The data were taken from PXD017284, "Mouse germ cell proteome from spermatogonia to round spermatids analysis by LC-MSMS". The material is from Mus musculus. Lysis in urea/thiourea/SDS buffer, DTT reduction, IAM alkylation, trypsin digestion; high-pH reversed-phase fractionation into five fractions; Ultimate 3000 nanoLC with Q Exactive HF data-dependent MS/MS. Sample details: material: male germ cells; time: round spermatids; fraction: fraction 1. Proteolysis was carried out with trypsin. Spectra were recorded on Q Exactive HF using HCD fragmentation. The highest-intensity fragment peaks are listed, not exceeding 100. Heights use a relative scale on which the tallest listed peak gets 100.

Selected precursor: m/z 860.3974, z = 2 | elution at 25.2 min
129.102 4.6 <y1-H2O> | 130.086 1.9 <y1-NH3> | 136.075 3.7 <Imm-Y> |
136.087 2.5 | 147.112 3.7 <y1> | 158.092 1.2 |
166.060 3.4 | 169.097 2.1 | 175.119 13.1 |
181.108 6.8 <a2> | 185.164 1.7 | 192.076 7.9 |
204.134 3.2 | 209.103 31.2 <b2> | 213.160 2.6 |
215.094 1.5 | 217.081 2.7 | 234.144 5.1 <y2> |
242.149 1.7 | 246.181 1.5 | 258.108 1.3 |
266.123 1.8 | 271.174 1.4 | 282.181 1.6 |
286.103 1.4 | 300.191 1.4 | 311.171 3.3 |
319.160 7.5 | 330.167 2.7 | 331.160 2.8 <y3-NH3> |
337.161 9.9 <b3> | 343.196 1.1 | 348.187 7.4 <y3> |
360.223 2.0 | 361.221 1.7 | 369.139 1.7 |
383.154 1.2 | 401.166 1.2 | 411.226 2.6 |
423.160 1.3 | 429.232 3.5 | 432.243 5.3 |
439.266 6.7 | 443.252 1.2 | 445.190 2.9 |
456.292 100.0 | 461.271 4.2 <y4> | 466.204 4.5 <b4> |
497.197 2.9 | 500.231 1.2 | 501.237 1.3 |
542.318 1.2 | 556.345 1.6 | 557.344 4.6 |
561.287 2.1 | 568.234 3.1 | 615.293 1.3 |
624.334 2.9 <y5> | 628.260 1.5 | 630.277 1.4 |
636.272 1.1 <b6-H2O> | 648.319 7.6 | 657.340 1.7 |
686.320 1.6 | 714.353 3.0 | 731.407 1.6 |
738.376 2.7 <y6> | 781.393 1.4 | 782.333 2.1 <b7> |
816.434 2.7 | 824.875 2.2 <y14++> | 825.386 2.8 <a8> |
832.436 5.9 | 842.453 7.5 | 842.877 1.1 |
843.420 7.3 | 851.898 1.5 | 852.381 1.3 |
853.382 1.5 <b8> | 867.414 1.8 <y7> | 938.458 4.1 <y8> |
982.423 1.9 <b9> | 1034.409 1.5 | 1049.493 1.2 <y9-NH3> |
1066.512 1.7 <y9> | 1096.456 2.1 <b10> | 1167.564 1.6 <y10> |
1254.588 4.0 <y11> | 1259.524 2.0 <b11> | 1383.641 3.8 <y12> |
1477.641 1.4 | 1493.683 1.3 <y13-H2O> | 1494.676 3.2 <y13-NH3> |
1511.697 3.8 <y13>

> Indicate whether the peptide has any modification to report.
Nope.

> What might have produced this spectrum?
- AHQESTQAENYLNSK | firm

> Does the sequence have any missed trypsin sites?
The peptide contains none.

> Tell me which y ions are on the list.
y1, y2, y3, y4, y5, y6, y7, y8, y9, y10, y11, y12, y13 and y14.

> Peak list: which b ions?
b2, b3, b4, b7, b8, b9, b10 and b11.